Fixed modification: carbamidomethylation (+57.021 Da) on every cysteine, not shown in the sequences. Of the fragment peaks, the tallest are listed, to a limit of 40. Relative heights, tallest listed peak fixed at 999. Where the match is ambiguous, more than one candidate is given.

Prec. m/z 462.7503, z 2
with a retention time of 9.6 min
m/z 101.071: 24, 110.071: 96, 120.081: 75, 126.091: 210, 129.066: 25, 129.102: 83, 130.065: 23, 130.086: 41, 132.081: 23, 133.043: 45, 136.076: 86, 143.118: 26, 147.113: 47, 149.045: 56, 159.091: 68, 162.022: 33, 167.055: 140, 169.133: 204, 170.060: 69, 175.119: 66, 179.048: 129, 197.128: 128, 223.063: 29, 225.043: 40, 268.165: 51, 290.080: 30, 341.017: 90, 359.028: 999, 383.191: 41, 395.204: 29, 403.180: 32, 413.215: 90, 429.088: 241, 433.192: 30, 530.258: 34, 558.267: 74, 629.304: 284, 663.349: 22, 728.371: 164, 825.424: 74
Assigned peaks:
- y1 +R, 175.119
- y3 +GY, 395.204
- y4 +Y, 558.267
- y5 +A, 629.304
- y6 +V, 728.371
- y7 +P, 825.424
- y7^2, 413.215
- b2 +VP, 197.128
- a2, 169.133
- int PVA, 268.165
- Y immonium, 136.076
Top candidate: VPVAYGYR (almost certain)
Molecular formula: C44H65N11O11
Mass error: -0.5 ppm
Intensity explained: 31%
Bond coverage: 6 of 7
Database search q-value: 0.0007
Protein's organism: Streptomyces coelicolor
Neutral mass: 923.486 Da

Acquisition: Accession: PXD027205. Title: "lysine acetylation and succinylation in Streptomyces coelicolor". Sample source (organism): Streptomyces coelicolor. Conditions of this sample: strain: M145; material: mycelium cells; medium: TSB with 50 mM glucose; time: log phase, 2 days. The protease here was trypsin. Measured on Q Exactive HF-X (HCD).